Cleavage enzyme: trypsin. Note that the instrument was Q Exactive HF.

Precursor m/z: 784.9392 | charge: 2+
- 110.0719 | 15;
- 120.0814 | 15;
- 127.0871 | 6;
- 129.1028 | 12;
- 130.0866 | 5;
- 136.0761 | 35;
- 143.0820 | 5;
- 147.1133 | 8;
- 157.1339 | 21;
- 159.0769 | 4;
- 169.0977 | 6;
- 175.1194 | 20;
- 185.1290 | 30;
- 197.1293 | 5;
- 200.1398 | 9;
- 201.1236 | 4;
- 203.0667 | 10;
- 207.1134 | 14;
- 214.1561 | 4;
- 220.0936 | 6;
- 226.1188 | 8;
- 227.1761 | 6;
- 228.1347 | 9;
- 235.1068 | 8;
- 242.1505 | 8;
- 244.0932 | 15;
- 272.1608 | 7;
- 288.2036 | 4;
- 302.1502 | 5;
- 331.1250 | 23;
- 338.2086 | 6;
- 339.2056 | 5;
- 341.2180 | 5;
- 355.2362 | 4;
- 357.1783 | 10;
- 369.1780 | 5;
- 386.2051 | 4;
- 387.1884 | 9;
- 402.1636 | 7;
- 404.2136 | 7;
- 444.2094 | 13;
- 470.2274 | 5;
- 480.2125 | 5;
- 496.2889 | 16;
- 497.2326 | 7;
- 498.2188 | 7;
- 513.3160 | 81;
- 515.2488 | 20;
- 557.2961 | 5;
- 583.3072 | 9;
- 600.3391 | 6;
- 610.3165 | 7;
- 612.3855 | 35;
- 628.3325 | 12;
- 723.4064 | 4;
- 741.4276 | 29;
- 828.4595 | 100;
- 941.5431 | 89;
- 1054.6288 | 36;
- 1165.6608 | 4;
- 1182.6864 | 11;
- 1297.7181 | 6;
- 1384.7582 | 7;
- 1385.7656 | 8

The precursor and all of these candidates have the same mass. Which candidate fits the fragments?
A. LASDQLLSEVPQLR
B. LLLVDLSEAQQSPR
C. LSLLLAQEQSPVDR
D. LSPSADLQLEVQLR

A fits best. Matched b and y ions per candidate: 14 for A, 3 for B, 4 for C and 3 for D.

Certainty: 99%
Marked peaks:
175.12: y(1)
288.20: y(2)
513.32: y(4)
612.39: y(5)
941.54: y(8)
1054.63: y(9)
1182.69: y(10)
1297.72: y(11)
1384.76: y(12)
185.13: b(2)
272.16: b(3)
387.19: b(4)
515.25: b(5)
628.33: b(6)
496.29: y(4)-NH3
1165.66: y(10)-NH3
369.18: b(4)-H2O
497.23: b(5)-H2O
498.22: b(5)-NH3
610.32: b(6)-H2O
723.41: b(7)-H2O
157.13: a(2)
600.34: a(6)
159.08: AS internal
197.13: VP internal
201.12: LS internal
203.07: SD internal
214.16: QL-CO internal
226.12: PQ internal
227.18: LL internal
242.15: QL internal
244.09: DQ internal
331.13: SDQ internal
339.21: PQL internal
355.24: QLL internal
357.18: DQL internal
402.16: ASDQ internal
444.21: SDQL internal
1385.77: y(12) isotope